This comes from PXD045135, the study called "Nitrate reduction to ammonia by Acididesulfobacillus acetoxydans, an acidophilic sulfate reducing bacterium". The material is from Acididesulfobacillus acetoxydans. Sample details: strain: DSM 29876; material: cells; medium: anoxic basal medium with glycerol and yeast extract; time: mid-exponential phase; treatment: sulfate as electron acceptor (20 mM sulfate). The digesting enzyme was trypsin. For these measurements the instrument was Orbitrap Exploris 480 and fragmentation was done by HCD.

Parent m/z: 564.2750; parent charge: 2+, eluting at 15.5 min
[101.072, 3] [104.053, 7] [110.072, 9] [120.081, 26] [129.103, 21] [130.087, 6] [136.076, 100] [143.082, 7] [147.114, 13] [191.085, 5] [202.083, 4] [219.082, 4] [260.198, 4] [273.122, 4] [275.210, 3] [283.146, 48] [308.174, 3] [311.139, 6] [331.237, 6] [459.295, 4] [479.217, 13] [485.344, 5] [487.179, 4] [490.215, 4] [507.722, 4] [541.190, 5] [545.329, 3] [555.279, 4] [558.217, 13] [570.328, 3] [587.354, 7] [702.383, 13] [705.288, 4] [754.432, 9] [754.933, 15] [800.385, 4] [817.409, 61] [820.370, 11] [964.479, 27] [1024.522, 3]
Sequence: YFDDQQAIK
Estimated confidence: 99%
PTMs: none; Calculated monoisotopic mass: 1126.5295 Da; Matched intensity: 72%; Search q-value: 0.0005; Protein match: methylaspartate ammonia-lyase (DEACI_0128, A0A8S0WDS4); Species: Acididesulfobacillus acetoxydans; Cleavage: one end was not made by the enzyme
Matched peaks:
[101.072, 3] [immonium Q] [104.053, 7] [?] [110.072, 9] [?] [120.081, 26] [immonium F] [129.103, 21] [y1-H2O] [130.087, 6] [y1-NH3] [136.076, 100] [immonium Y] [143.082, 7] [?] [147.114, 13] [y1] [191.085, 5] [?] [202.083, 4] [?] [219.082, 4] [?] [260.198, 4] [y2] [273.122, 4] [?] [275.210, 3] [?] [283.146, 48] [a2] [308.174, 3] [?] [311.139, 6] [b2] [331.237, 6] [y3] [459.295, 4] [y4] [479.217, 13] [?] [485.344, 5] [?] [487.179, 4] [internal-DDQQ] [490.215, 4] [?] [507.722, 4] [?] [541.190, 5] [?] [545.329, 3] [?] [555.279, 4] [?] [558.217, 13] [?] [570.328, 3] [y5-NH3] [587.354, 7] [y5] [702.383, 13] [y6] [705.288, 4] [?] [754.432, 9] [?] [754.933, 15] [?] [800.385, 4] [y7-NH3] [817.409, 61] [y7] [820.370, 11] [?] [964.479, 27] [y8] [1024.522, 3] [?]